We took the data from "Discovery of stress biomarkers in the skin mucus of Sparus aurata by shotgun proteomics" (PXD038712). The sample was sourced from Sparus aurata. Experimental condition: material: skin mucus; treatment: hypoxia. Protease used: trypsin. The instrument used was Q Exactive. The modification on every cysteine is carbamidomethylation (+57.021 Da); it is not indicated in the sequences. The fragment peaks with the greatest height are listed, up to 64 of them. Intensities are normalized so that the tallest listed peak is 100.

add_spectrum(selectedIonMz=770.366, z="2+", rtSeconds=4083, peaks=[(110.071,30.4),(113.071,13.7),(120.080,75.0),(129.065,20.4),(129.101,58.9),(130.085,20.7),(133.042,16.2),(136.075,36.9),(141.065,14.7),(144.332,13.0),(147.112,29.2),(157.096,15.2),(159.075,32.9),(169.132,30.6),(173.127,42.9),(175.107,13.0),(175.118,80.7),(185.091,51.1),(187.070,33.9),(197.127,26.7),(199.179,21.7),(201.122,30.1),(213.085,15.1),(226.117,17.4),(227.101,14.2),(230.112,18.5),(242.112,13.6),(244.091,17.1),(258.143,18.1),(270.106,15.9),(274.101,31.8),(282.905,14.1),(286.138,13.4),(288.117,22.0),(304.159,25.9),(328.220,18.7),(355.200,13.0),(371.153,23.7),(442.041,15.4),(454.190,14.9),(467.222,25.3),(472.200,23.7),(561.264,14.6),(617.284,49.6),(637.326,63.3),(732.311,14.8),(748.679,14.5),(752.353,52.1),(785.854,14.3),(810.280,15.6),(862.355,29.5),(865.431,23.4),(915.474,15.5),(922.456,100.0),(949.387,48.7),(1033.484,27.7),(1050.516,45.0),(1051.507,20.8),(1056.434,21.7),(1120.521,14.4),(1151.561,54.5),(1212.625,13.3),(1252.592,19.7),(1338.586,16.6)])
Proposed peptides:
- GETTTQGLDGLYER 99%
PTMs: none
Share of listed intensity explained: 40%
Measured neutral mass: 1538.717 Da
Specificity: one end was not made by the enzyme
Fragment assignments: 136.08 immonium Y, 159.08 a2, 175.12 y1, 187.07 b2, 270.11 b3-H2O, 286.14 GLD internal, 288.12 b3, 304.16 y2, 371.15 b4-H2O, 467.22 y3, 472.20 b5-H2O, 637.33 y5, 752.35 y6, 865.43 y7, 922.46 y8, 1033.48 y9-NH3, 1050.52 y9, 1151.56 y10